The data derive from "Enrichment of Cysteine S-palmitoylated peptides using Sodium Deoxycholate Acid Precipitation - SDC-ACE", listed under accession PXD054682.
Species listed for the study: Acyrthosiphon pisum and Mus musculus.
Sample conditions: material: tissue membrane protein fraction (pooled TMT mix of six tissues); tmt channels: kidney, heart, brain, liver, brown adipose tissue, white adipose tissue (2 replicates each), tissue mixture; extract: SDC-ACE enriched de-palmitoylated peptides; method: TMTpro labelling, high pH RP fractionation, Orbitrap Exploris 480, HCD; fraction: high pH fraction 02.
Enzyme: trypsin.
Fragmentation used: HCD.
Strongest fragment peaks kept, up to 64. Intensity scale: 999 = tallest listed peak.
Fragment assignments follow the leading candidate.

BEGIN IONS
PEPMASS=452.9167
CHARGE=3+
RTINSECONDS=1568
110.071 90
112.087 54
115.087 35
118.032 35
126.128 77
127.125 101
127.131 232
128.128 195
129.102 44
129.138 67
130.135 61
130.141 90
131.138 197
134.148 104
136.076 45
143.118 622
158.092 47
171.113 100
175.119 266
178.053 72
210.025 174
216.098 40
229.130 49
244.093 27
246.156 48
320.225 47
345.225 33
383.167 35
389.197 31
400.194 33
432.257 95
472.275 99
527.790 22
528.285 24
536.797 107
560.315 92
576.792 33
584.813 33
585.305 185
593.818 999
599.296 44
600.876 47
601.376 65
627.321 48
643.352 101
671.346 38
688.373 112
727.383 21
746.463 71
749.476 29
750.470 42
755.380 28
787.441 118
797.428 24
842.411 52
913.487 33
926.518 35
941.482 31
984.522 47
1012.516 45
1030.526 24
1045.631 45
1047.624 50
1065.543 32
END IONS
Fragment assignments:
112.09	imm(R-NH3)
143.12	a2
158.09	y1-NH3
171.11	b2
175.12	y1
216.10	internal QS
229.13	y2-NH3
244.09	internal NE
246.16	y2
345.23	y3
400.19	internal NER
432.26	y4
472.28	y8²⁺
527.79	y9-H2O²⁺
528.29	y9-NH3²⁺
536.80	y9²⁺
560.32	y5
584.81	y10-H2O²⁺
585.31	y10-NH3²⁺
593.82	y10²⁺
643.35	y11²⁺
671.35	y6-NH3
688.37	y6
787.44	y7
797.43	b7
926.52	y8-NH3
984.52	a9
1012.52	b9
Ranking:
  AVNERVQQSVAR: secure
Elemental formula: C55H97N21O19
Mass error: +1.0 ppm
Explained intensity: 59%
Bonds covered: 11 of 11
Protein's organism: Mus musculus